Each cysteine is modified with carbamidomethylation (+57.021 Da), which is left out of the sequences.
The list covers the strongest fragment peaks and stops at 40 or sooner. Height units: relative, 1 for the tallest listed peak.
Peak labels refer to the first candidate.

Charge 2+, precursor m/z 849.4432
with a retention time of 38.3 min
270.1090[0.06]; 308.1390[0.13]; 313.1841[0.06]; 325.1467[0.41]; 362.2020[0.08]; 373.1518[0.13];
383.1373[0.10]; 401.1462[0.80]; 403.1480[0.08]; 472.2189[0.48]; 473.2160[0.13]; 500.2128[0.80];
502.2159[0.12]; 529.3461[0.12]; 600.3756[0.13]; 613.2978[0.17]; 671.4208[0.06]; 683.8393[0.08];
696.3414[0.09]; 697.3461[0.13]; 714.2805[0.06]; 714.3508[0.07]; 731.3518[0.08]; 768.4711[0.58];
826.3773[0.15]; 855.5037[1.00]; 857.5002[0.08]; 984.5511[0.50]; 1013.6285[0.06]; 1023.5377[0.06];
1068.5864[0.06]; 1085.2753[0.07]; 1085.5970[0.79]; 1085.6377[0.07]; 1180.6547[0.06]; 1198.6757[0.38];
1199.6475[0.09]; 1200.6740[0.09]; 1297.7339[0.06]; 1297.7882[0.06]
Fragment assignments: 529.35 (y4+), 600.38 (y5+), 671.42 (y6+), 768.47 (y7+), 855.50 (y8+), 984.55 (y9+), 1085.60 (y10+), 1198.68 (y11+), 1297.73 (y12+), 270.11 (b3+), 401.15 (b4+), 500.21 (b5+), 613.30 (b6+), 714.35 (b7+), 1068.59 (y10-NH3+), 1180.65 (y11-H2O+), 383.14 (b4-H2O+), 696.34 (b7-H2O+), 373.15 (a4+), 472.22 (a5+), 313.18 (int(ALQ))
Call: (-18.01)-EASMVITESPAALQLR
Probability: 75%
Lower-ranked matches: anything else (prob. 25%)
Precursor neutral mass: 1696.872 Da

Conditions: Sample species: Mus musculus. The study asks how macrophage metabolism and proteome are reprogrammed in two mouse models of beta-globin disorders: Berkeley sickle cell mice (Berk-ss) and beta-thalassemia mice (Hbbth3/+). Both are compared with background C57BL6/J mice. Spleen macrophages, liver macrophages and peripheral blood mononuclear cells were profiled by metabolomics and proteomics. The sample: material: spleen macrophages; health: beta-thalassemia; genotype: Hbbth3/+ (heterozygous beta1/beta2 globin deletion). Digestion: trypsin. For these measurements the instrument was timsTOF Pro 2.